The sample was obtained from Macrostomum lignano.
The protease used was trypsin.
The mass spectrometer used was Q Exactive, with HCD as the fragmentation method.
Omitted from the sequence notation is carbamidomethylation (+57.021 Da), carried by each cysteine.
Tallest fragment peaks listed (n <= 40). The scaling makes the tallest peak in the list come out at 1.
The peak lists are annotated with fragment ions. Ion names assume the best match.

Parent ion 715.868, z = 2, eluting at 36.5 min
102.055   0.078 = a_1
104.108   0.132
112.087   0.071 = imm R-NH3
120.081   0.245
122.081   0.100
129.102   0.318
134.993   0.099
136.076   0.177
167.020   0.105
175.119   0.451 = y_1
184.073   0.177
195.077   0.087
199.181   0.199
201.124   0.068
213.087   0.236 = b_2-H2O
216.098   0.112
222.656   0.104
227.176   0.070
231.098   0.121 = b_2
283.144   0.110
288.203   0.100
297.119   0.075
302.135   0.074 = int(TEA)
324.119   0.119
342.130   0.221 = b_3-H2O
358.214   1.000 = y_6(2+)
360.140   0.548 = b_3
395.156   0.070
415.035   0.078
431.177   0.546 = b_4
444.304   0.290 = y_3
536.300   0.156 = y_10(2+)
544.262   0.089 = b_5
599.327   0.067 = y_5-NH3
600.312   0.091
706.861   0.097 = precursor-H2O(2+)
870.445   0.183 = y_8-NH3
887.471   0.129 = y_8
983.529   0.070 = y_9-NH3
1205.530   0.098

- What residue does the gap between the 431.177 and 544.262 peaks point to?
  The spacing of 113.085 matches leucine or isoleucine (L/I), whose residue mass is 113.084.

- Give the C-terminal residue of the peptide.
  R, that is, arginine.

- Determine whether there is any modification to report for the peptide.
  The answer is yes: acetylation on the N-terminus.

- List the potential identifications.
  {"(+42.01)-STEAIGDVGDIRR": "very strong"}

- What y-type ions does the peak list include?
  y1, y3, y6, y8 and y10.

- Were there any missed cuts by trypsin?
  n = 1; after R12.